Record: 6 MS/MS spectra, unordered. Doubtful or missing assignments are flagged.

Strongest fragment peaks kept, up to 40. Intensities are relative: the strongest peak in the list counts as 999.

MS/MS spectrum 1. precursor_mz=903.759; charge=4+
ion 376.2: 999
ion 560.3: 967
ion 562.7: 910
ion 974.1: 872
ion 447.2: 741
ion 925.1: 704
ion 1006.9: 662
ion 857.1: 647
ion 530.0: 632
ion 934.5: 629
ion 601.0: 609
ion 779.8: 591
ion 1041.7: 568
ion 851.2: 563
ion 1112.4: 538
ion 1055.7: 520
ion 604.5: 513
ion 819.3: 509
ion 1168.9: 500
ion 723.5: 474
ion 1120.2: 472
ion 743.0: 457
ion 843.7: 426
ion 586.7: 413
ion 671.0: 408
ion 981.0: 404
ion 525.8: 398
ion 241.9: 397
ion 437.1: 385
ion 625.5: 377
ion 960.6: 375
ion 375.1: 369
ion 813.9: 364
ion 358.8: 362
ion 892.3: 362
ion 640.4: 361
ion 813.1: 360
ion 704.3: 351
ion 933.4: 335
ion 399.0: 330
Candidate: [TMT6plex]-RK[TMT6plex]TLET[Phospho]YQQLFYLLQTNPLYLAK[TMT6plex] 0.80; [TMT6plex]-RK[TMT6plex]T[Phospho]LETYQQLFYLLQTNPLYLAK[TMT6plex] 0.15
Neutral mass: 3611.007 Da
Explained peaks, taking the likeliest candidate: y_1 (376.2) | y_3 (560.3) | b_11^2 (974.1) | y_2 (447.2) | b_11-98^2 (925.1) | b_8^2 or b_14^3 (779.8) | b_13^2 (1112.4) | b_12^2 (1055.7) | b_14^2 (1168.9) | y_4 (723.5) | b_12^3 (704.3) | y_6 (933.4)

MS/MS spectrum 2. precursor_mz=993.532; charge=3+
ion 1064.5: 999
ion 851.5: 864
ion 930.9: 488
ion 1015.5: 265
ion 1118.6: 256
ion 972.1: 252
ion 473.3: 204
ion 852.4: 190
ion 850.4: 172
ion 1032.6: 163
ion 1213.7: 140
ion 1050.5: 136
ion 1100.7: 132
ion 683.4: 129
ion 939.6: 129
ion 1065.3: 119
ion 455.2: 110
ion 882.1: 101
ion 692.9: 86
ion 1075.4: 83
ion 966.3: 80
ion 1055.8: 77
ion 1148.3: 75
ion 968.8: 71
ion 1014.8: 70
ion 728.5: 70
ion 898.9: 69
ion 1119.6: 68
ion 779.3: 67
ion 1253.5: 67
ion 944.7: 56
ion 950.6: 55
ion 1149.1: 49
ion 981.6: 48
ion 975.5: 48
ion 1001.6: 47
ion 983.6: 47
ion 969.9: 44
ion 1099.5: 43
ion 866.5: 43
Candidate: [TMT6plex]-RS[Phospho]PEAPQPVIAM[Oxidation]EEPAVPAPLPK[TMT6plex] 0.99
Theoretical neutral mass: 2977.5754 Da; Share of listed intensity explained: 69%; Bond coverage: 12 of 22; Neutral mass: 2977.574 Da; Order taken from the database: R1-S2, P3-E4, P6-Q7, P8-I10, M12-E13, P15-A16, P18-A19, P20-L21, P22-K23
Explained peaks: b_17^2 (1064.5) | y_6 (851.5) | b_14^2 (930.9) | y_9 (1118.6) | y_2 (473.3) | y_6 isotope (852.4) | b_5 (850.4) | y_21^2 (1213.7) | y_19^2 or y_9-18 (1100.7) | y_4 (683.4) | b_2-98 (455.2) | b_14-98^2 (882.1) | b_10^2 (692.9) | b_7 (1075.4) | b_11^2 (728.5) | y_9 isotope (1119.6) | b_4 (779.3) | y_7 (950.6) | b_19-98^2 (1099.5) | b_13^2 (866.5)

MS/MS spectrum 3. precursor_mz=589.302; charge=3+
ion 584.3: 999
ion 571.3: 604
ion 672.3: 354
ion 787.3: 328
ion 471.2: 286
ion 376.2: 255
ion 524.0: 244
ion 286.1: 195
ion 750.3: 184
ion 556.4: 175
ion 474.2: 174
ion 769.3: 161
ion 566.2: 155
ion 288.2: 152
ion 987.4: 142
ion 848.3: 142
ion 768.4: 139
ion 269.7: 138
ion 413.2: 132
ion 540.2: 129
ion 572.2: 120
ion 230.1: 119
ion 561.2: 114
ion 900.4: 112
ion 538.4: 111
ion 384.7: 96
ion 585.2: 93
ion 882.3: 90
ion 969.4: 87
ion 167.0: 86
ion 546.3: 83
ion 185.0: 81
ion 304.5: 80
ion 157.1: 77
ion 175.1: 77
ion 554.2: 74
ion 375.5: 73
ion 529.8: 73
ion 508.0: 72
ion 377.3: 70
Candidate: [TMT6plex]-ATS[Phospho]LPSLDTPGELR 0.75; [TMT6plex]-AT[Phospho]SLPSLDTPGELR 0.15; [TMT6plex]-ATSLPS[Phospho]LDTPGELR 0.10
Neutral mass: 1764.884 Da
Explained peaks, taking the likeliest candidate: b_4-98 (584.3) | y_5 (571.3) | y_6 (672.3) | y_7 (787.3) | b_3-98 (471.2) | y_5^2 (286.1) | y_4 (474.2) | y_7-18 (769.3) | y_2 (288.2) | y_9 (987.4) | b_6-18 (848.3) | b_6-98 (768.4) | y_5 isotope (572.2) | y_8 (900.4) | b_4-98 isotope (585.2) | y_9-18 (969.4) | y_1-18 (157.1) | y_1 (175.1) | y_5-17 (554.2)

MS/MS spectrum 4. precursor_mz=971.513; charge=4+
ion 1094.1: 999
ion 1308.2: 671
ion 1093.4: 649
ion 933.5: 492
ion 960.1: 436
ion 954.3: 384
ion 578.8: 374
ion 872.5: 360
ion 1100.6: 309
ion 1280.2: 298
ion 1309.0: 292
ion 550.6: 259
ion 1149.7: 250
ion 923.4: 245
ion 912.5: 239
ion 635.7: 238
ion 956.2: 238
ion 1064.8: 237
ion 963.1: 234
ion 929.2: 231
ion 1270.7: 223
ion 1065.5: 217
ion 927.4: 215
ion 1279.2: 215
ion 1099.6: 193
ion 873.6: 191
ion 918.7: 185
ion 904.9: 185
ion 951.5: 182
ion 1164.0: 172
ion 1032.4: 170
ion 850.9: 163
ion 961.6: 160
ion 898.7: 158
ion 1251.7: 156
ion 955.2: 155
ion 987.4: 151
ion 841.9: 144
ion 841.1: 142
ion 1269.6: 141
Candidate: no reliable match
Neutral mass: 3882.023 Da

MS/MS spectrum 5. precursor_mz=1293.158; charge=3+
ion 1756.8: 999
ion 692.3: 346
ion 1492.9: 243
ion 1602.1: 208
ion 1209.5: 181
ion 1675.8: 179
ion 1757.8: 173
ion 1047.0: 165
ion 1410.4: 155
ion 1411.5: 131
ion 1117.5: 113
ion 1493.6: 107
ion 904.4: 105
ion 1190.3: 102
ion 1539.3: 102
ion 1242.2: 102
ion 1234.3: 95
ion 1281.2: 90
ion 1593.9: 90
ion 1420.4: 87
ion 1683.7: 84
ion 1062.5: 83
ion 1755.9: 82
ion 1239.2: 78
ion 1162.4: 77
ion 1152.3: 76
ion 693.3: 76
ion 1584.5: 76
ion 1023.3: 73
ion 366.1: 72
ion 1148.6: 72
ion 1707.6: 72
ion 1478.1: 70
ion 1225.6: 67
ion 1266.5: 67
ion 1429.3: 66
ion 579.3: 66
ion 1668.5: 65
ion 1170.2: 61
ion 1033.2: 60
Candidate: not identified
Neutral mass: 3876.452 Da

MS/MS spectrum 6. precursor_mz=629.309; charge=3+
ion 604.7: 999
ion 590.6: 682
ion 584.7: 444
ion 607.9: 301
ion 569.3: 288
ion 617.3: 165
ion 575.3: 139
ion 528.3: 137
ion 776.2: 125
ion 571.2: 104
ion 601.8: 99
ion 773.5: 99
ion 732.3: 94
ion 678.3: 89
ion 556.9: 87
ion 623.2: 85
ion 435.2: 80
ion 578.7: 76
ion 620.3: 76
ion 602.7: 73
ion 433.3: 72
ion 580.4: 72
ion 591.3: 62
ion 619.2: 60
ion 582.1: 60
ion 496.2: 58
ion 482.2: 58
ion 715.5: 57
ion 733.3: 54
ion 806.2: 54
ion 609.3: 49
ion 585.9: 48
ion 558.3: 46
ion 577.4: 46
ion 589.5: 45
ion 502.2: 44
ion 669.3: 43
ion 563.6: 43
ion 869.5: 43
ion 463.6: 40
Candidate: [TMT6plex]-LM[Oxidation]ELHGEGSSS[Phospho]GK[TMT6plex] 0.65; [TMT6plex]-LM[Oxidation]ELHGEGSS[Phospho]SGK[TMT6plex] 0.20; [TMT6plex]-LM[Oxidation]ELHGEGS[Phospho]SSGK[TMT6plex] 0.15
Neutral mass: 1884.905 Da
Explained peaks, taking the likeliest candidate: b_7^2 (528.3) | b_4 (732.3) | b_11-98^2 (678.3) | b_8^2 (556.9) | precursor-18^3 (623.2) | b_5^2 (435.2) | y_2 (433.3) | b_3 (619.2) | y_3-98 (502.2) | y_4-18 (669.3) | b_5 (869.5)

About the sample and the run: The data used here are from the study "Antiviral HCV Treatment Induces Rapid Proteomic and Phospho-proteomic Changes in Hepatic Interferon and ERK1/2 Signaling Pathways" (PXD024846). Sample origin: Homo sapiens. Run on Orbitrap Fusion. Fragment m/z values are accurate only to about 0.5.